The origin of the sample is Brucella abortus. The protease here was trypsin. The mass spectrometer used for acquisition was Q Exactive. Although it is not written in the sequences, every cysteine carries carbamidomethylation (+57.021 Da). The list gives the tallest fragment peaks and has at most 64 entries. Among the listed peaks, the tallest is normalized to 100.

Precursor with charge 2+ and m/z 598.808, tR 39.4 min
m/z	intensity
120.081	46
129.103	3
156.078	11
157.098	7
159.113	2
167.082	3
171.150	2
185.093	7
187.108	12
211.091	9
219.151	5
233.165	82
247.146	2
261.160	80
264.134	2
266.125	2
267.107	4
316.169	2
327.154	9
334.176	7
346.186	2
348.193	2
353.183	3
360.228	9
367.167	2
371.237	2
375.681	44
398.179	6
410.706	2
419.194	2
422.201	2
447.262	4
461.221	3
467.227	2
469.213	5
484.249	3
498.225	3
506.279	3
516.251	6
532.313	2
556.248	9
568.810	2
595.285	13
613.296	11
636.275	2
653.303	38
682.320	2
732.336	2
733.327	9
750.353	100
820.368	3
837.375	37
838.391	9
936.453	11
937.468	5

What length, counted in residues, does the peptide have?
Residue count: 11.

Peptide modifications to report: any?
Negative.

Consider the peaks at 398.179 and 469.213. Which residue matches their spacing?
A residue mass of 71.037, that of alanine (A), matches the observed gap of 71.034.

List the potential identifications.
- LFVSPPSANQH 99%

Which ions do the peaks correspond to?
156.078 -> y1, 398.179 -> y3, 469.213 -> y4, 556.248 -> y5, 653.303 -> y6, 327.154 -> y6^2+, 750.353 -> y7, 375.681 -> y7^2+, 419.194 -> y8^2+, 936.453 -> y9, 261.160 -> b2, 360.228 -> b3, 447.262 -> b4, 266.125 -> y2-H2O, 267.107 -> y2-NH3, 636.275 -> y6-NH3, 732.336 -> y7-H2O, 733.327 -> y7-NH3, 367.167 -> y7-NH3^2+, 820.368 -> y8-NH3, 233.165 -> a2, 157.098 -> int SP-CO, 159.113 -> int VS-CO, 167.082 -> int SP-H2O, 185.093 -> int SP, 187.108 -> int VS, 219.151 -> int FV-CO, 247.146 -> int FV, 334.176 -> int FVS, 353.183 -> int PPSA, 467.227 -> int PPSAN, 595.285 -> int PPSANQ, 120.081 -> F immonium

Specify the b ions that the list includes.
b2, b3 and b4.

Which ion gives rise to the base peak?
m/z 750.353 represents y7, namely the last 7 residues (PPSANQH), charge 1+.

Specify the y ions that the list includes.
y1, y3, y4, y5, y6, y7, y8 and y9.

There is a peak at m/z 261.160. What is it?
Ion: b2. m/z: 261.160. Corresponds to the first 2 residues (LF), charge 1+.